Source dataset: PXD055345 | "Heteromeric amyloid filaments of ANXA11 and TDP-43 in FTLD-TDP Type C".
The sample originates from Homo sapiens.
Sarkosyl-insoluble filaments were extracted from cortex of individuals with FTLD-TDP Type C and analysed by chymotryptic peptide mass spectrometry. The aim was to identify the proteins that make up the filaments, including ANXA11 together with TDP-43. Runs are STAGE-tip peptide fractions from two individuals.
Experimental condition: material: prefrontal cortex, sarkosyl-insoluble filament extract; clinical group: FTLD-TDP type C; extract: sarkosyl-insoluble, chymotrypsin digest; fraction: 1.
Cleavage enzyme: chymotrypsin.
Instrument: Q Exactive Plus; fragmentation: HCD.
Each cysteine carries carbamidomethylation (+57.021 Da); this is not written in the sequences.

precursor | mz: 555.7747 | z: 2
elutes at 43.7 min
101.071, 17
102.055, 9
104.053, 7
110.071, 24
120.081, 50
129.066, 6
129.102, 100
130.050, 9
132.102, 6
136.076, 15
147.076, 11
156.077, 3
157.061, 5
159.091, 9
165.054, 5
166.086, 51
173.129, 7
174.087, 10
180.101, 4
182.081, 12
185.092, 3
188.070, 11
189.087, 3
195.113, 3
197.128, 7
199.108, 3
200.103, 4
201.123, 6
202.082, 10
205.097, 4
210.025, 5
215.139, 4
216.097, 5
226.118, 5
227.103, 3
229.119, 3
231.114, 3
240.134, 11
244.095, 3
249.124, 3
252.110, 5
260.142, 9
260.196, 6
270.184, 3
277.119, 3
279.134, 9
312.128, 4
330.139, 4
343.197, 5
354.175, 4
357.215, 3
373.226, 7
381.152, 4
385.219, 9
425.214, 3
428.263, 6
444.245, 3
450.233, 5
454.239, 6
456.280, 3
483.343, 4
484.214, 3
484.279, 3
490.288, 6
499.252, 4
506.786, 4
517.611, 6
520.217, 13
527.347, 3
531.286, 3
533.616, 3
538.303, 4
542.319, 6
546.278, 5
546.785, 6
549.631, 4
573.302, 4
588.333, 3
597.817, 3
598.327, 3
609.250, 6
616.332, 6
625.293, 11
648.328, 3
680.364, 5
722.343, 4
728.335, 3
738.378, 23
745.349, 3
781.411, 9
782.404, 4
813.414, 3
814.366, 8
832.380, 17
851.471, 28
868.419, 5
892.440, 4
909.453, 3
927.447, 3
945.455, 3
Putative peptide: NSQTAKDSIF - 0.99
PTMs: none | Formula: C47H75N13O18 | Theoretical neutral mass: 1109.5353 Da | Error: -0.4 ppm | Matched intensity: 26% | Bonds covered: 6 of 9 | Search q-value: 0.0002 | Organism: Homo sapiens | Neutral mass: 1109.535 Da | Order not shown by the fragments: N1-S2, A5-D7
Labelled peaks: 101.071 is imm(Q) | 120.081 is imm(F) | 166.086 is y1 | 174.087 is a2 | 202.082 is b2 | 312.128 is b3-H2O | 330.139 is b3 | 444.245 is int KDSI | 484.214 is b5-H2O | 680.364 is y6 | 728.335 is b7-NH3 | 745.349 is b7 | 781.411 is y7 | 814.366 is b8-H2O | 832.380 is b8 | 892.440 is y8-NH3 | 909.453 is y8 | 927.447 is b9-H2O | 945.455 is b9